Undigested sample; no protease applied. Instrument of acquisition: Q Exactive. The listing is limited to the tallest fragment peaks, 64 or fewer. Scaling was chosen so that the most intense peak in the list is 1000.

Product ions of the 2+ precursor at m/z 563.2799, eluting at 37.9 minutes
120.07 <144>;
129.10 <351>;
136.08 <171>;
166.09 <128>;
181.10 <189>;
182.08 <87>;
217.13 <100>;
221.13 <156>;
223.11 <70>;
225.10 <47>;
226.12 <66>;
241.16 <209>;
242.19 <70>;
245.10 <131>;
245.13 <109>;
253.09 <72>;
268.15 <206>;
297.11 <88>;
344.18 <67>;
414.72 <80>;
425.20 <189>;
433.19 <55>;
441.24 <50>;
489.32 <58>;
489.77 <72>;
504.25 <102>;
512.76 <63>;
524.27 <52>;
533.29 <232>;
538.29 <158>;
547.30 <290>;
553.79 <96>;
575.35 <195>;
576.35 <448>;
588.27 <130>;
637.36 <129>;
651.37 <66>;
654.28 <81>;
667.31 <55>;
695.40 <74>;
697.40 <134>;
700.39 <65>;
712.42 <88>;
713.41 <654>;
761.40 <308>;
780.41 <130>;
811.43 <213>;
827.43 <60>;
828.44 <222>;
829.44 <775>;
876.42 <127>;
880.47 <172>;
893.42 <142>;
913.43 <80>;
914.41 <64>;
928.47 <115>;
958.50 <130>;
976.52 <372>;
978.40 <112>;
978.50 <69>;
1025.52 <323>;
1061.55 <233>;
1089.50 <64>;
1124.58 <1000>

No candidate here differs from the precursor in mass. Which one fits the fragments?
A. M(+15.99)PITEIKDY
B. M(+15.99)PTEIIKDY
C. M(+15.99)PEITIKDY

B, sequence M(+15.99)PTEIIKDY.

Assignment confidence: 99%
Interpreted peaks: y1 at 182.08, y2 at 297.11, y3 at 425.20, y4 at 538.29, y5 at 651.37, y6 at 780.41, y7^2 at 441.24, y8 at 978.50, y8^2 at 489.77, b2 at 245.10, b5 at 588.27, b7 at 829.44, b2-CH4SO at 181.10, b5-CH4SO at 524.27, b6-CH4SO at 637.36, b7-H2O at 811.43, internal-TEI at 344.18, Y immonium at 136.08